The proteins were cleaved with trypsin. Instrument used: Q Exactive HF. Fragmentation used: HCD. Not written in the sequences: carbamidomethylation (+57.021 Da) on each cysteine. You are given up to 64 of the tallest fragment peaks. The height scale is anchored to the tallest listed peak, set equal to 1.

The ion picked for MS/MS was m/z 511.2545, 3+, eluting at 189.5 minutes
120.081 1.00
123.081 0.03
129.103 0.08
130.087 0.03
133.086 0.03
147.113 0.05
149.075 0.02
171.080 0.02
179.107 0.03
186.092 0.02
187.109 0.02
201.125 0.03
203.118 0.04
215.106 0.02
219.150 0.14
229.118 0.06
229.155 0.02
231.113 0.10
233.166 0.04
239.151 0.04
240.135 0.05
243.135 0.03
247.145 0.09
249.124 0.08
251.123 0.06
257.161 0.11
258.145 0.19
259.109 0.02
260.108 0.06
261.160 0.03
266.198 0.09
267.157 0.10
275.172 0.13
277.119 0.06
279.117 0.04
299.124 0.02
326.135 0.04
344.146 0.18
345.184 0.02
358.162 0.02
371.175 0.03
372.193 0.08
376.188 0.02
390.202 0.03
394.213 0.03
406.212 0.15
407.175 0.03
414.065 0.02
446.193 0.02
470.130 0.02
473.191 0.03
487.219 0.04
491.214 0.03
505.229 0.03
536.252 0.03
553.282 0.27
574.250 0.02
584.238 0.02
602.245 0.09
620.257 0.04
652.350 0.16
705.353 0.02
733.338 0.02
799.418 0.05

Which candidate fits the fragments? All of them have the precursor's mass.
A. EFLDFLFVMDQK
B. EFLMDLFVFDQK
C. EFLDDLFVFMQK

C, which is EFLDDLFVFMQK. Totals of matched b and y ions: 5 for A, 4 for B and 11 for C.

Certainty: 99%
Peak annotations: 120.081 imm(F) | 129.103 y1-H2O+ | 130.087 y1-NH3+ | 147.113 y1+ | 201.125 int(LD-CO) | 219.150 int(FV-CO) | 229.118 int(LD) | 233.166 int(FL-CO) | 247.145 int(FV) | 249.124 a2+ | 251.123 int(FM-CO) | 257.161 y2-H2O+ | 258.145 y2-NH3+ | 259.109 b2-H2O+ | 260.108 int(MQ) | 261.160 int(FL) | 275.172 y2+ | 277.119 b2+ | 279.117 int(FM) | 344.146 int(LDD) | 372.193 b3-H2O+ | 376.188 int(FLD) | 390.202 b3+ | 394.213 int(FVF) | 406.212 y3+ | 407.175 int(FMQ) | 487.219 b4-H2O+ | 491.214 int(FLDD) | 505.229 b4+ | 536.252 y4-NH3+ | 553.282 y4+ | 602.245 b5-H2O+ | 620.257 b5+ | 652.350 y5+ | 733.338 b6+ | 799.418 y6+